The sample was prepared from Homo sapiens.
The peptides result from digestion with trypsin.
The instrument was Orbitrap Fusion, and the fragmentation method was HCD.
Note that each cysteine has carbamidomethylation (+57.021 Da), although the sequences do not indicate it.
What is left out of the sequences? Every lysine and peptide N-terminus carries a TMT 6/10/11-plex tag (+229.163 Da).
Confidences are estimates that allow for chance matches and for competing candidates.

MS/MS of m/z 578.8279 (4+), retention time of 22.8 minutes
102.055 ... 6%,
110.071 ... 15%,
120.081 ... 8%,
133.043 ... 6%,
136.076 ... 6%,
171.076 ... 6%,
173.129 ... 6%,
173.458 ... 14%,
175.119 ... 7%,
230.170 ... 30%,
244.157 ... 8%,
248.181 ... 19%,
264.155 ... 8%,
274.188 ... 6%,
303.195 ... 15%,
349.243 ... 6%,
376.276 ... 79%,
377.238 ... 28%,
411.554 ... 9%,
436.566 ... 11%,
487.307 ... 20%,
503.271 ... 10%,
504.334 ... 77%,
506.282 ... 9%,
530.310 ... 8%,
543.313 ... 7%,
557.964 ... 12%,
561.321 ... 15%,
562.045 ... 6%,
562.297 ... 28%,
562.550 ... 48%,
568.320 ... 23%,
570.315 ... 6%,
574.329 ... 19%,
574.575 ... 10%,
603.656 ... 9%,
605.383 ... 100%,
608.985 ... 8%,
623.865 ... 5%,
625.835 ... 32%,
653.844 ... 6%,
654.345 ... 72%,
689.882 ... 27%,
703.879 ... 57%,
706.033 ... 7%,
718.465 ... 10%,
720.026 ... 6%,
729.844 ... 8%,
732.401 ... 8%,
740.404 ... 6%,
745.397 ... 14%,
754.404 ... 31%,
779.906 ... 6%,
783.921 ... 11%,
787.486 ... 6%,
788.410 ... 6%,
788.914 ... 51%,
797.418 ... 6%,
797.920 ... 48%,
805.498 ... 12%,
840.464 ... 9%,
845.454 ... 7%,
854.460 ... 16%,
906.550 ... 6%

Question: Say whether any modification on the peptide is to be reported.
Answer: Yes. What should be reported: deamidation on N7.

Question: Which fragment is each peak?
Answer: 376.276 -> y_1 +K | 504.334 -> y_2 +Q | 605.383 -> y_3 +T | 303.195 -> y_3++ | 718.465 -> y_4 +L | 805.498 -> y_5 +S | 906.550 -> y_6 +T | 377.238 -> b_1 +F | 561.321 -> b_3 +PS | 568.320 -> b_6++ +CGK | 625.835 -> b_7++ +N[+0.9840] | 654.345 -> b_8++ +G | 703.879 -> b_9++ +V | 754.404 -> b_10++ +T | 797.920 -> b_11++ +S | 854.460 -> b_12++ +L | 487.307 -> y_2-NH3 | 244.157 -> y_2-NH3++ | 787.486 -> y_5-H2O | 543.313 -> b_3-H2O | 745.397 -> b_10-H2O++ | 788.914 -> b_11-H2O++ | 845.454 -> b_12-H2O++ | 349.243 -> a_1 | 574.329 -> p-H2O++++ | 574.575 -> p-NH3++++ | 530.310 -> internal-GKN[+0.9840] | 120.081 -> imm F | 133.043 -> imm C(cam) | 230.170 -> intact tag

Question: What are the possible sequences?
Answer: {"FPSCGKN[+0.9840]GVTSLTQK": 0.99}

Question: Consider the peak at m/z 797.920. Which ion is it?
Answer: mz=797.920; ion=b_11++; description=the first 11 residues (FPSCGKNGVTS), charge 2+

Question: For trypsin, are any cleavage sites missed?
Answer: It contains 1, located after K6.